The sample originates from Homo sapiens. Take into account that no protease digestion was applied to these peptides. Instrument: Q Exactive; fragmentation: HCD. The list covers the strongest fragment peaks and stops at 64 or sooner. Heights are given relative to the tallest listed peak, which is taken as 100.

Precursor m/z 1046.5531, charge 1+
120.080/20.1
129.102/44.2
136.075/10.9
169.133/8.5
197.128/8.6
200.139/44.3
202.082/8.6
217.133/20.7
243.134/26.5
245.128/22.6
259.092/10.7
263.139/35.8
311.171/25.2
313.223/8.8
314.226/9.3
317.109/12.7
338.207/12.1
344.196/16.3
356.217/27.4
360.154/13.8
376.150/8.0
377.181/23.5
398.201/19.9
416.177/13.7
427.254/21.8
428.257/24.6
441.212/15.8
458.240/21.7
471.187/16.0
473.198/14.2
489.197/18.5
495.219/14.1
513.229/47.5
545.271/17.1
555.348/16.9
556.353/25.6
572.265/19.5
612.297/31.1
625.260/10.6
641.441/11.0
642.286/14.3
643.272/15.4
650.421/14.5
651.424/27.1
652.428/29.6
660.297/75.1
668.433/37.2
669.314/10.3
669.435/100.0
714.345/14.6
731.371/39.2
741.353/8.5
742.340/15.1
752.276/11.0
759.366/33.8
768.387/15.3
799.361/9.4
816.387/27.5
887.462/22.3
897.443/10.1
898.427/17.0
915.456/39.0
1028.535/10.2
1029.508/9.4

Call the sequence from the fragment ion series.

The precursor has m/z 1046.5531 and charge 1+, which gives a neutral mass of 1045.546 Da.

b ladder from the N-terminus, baseline proton = 1.007:
b2 245.128: +244.121 = tentatively F + P, or L/I + M, order unknown
b3 344.196: +99.068 = V
b4 458.240: +114.044 = N
b5 545.271: +87.031 = S
b6 660.297: +115.026 = D
b7 759.366: +99.069 = V
b8 816.387: +57.021 = G
b9 915.456: +99.069 = V
The whole peptide (MH+ - H2O) lies 113.09 above the last b ion, matching L/I

The steps fix (244.121 Da)VNSDVGVL, where a mass stands for residues that they leave open. I and L are not distinguished.

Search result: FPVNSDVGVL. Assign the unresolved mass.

244.121 Da is FP, whose residues add up to 244.121.
Peptide mass: 1045.544 Da (calculated).

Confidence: secure
Peak identities:
b2: 245.128
b3: 344.196
b4: 458.240
b5: 545.271
b6: 660.297
b7: 759.366
b8: 816.387
b9: 915.456
b6-H2O: 642.286
b6-NH3: 643.272
b7-H2O: 741.353
b7-NH3: 742.340
b8-NH3: 799.361
b9-H2O: 897.443
b9-NH3: 898.427
a2: 217.133
a7: 731.371
a9: 887.462
precursor-H2O: 1028.535
int. PVN: 311.171
int. NSD: 317.109
int. PVNS: 398.201
int. VNSD: 416.177
int. PVNSD: 513.229
int. PVNSDV: 612.297
imm(F): 120.080